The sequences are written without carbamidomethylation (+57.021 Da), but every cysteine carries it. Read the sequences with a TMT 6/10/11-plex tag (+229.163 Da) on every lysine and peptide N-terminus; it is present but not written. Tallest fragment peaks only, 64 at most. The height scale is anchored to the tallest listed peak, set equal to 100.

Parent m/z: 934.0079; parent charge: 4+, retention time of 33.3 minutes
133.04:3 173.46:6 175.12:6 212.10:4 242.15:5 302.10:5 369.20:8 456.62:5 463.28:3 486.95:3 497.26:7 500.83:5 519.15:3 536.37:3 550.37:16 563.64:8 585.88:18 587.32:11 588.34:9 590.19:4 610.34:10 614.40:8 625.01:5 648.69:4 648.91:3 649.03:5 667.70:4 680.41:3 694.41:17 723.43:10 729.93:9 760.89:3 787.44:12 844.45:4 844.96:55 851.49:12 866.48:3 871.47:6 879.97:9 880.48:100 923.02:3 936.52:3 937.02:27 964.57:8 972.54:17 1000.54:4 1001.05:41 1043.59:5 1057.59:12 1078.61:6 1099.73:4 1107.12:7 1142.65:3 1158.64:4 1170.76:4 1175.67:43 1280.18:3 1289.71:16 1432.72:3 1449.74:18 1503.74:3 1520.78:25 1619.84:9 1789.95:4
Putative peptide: KLVNSVAGCADDALAGLVACNPNLQLLQGHR
Reliability: 0.99
Elemental formula: C154[13C]8H272N46[15N]2O48S2; Theoretical neutral mass: 3731.9969 Da; Error: +1.5 ppm; Matched intensity: 85%; Species: Homo sapiens; Order not fixed by the main ion series: K1-S5, G29-H30
Assignments: y1 175.12, y3 369.20, y4 497.26, y5 610.34, y6 723.43, y7 851.49, y8 964.57, y9 1078.61, y10 1175.67, y10^2 588.34, y11 1289.71, y12 1449.74, y13 1520.78, y13^2 760.89, y14 1619.84, y16 1789.95, b5^2 500.83, b6 1099.73, b6^2 550.37, b7 1170.76, b7^2 585.88, b8^2 614.40, b9^2 694.41, b10^2 729.93, b11^2 787.44, b12^2 844.96, b13^2 880.48, b14^2 937.02, b15^2 972.54, b16^2 1001.05, b17^2 1057.59, b18^2 1107.12, b19^2 1142.65, y10-NH3 1158.64, y12-NH3 1432.72, y13-NH3 1503.74, b13-H2O^2 871.47, int NP 212.10, int LQ 242.15, int ADD 302.10, C(cam) immonium 133.04

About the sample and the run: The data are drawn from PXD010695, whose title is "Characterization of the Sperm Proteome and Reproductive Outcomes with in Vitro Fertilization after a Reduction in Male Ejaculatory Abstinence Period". Sample from Homo sapiens. Conditions of this sample: material: sperm from semen; clinical group: normal. Enzyme used for proteolysis: trypsin. Peptides were fragmented with HCD and the spectra were recorded on Orbitrap Fusion.